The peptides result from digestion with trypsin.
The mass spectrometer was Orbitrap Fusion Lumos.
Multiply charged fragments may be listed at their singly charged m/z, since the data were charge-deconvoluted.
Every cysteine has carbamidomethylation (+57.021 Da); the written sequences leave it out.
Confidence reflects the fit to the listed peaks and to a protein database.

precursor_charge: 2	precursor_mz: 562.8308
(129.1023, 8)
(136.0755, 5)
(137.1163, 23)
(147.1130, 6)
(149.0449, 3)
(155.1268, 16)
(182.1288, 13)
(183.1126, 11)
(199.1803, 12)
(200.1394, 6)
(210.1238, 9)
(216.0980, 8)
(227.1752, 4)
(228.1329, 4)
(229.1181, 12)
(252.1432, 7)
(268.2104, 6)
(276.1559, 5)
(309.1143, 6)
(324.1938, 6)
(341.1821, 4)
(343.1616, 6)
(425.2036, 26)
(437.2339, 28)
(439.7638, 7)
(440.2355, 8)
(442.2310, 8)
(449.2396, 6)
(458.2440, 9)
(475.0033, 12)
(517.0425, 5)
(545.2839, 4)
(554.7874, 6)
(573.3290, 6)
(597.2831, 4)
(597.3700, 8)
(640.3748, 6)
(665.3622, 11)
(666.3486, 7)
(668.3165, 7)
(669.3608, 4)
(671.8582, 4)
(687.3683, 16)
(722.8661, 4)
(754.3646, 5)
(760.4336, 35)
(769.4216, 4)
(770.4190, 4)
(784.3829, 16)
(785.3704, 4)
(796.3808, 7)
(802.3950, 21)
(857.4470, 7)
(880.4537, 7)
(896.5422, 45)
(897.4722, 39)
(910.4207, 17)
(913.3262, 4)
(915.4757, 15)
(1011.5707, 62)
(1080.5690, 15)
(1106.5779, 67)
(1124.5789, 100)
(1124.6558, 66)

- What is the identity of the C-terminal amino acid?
  K (lysine).

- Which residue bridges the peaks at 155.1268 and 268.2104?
  With a residue mass of 113.0841, leucine or isoleucine (L/I) matches the gap of 113.0836.

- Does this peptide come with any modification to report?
  Yes. Modification entry: a heavy SILAC label on K3 and a heavy SILAC label on K9.

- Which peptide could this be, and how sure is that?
  IDK[Label:13C(6)15N(2)]YTEVLK[Label:13C(6)15N(2)]
Match confidence: 0.99
Other contenders: none

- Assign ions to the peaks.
  136.0755: Y immonium, 137.1163: y1-18, 155.1268: y1, 229.1181: b2, 268.2104: y2, 597.3700: y5, 760.4336: y6, 857.4470: b7, 896.5422: y7, 1011.5707: y8, 1124.6558: prec